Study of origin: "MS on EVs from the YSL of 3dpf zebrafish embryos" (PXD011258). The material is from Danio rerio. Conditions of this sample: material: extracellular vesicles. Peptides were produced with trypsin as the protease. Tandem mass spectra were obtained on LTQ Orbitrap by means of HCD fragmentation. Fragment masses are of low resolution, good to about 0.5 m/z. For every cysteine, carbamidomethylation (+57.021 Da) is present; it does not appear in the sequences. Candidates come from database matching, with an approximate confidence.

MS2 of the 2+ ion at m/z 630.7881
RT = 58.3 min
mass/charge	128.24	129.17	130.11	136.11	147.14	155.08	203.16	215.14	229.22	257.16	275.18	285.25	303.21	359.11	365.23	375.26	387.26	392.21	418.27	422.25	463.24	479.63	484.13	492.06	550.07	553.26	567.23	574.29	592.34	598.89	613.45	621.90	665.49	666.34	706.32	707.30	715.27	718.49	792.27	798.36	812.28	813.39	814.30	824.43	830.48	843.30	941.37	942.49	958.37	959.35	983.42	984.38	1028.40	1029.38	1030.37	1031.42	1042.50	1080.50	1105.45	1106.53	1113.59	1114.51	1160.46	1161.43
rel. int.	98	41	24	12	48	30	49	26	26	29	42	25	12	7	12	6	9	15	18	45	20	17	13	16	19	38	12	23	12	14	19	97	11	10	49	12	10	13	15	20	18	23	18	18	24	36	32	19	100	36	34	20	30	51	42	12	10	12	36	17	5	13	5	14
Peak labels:
y1 +K: 147.14
y3 +NM: 392.21
y4 +A: 463.24
y5 +E: 592.34
y6 +N: 706.32
y7 +H: 843.30
y7²⁺: 422.25
y8 +D: 958.37
y8²⁺: 479.63
y9 +F: 1105.45
y9²⁺: 553.26
b2 +(+42.01)-IF: 303.21
b3 +D: 418.27
b6 +HNE: 798.36
b8 +AN: 983.42
b9 +M: 1114.51
y3-NH3: 375.26
y5-H2O: 574.29
y8-NH3: 941.37
a1: 128.24
a2: 275.18
prec-H2O²⁺: 621.90
y6 13C: 707.30
y8-NH3 13C: 942.49
y8 13C: 959.35
b8 13C: 984.38
y9 13C: 1106.53
Rank 1: (+42.01)-IFDHNEANMK (moderate, 75%)